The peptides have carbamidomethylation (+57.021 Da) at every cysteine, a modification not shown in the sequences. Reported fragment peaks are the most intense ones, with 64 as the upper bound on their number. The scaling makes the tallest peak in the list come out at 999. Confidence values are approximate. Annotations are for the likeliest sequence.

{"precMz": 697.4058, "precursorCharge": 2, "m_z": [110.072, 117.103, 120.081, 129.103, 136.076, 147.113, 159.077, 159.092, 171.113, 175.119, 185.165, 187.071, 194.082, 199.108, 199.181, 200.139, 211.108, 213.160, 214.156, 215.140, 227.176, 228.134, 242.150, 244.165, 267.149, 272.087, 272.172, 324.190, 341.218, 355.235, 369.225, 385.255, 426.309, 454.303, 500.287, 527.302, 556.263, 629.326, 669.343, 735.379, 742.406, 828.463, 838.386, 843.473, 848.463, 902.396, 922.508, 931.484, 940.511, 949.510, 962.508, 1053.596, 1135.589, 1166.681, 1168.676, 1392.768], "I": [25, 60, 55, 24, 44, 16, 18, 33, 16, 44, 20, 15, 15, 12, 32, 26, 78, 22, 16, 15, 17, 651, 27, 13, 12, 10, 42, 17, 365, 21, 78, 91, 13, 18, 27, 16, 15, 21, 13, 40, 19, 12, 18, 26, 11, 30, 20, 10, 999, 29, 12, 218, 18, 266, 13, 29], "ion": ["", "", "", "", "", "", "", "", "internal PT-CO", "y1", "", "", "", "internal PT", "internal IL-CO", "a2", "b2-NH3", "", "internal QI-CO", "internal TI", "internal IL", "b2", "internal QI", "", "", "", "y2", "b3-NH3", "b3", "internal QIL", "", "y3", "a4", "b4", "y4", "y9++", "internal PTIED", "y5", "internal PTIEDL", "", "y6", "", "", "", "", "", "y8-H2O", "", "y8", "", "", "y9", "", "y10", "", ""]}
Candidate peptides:
  VQILPTIEDLPR (prob. 99%)
Modified residues: none
Formula: C63H108N16O19
Calculated monoisotopic mass: 1392.7977 Da
Error: -0.4 ppm
Intensity explained: 81%
Cleavages seen: 9 of 11
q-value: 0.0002
Protein: Glycosyltransferase 2-like domain-containing protein (SMACR_09535, A0A8S8ZG65)
Position in protein: 168-179
Organism: Sordaria macrospora
Neutral mass: 1392.797 Da

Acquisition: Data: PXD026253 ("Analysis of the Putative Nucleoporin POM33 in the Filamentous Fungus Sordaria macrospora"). The material is from Sordaria macrospora. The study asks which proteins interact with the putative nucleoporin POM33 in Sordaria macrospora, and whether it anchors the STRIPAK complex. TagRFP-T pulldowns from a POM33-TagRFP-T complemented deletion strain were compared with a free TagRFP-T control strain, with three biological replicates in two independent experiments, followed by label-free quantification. Recorded for this sample: material: mycelium; medium: biomalt maize medium (BMM), liquid; time: 3 days growth; extract: anti-TagRFP-T pulldown, in-gel tryptic digest. Protein digestion was performed with trypsin. The instrument was Q Exactive HF. Charge deconvolution was applied to those fragments whose charge was readable.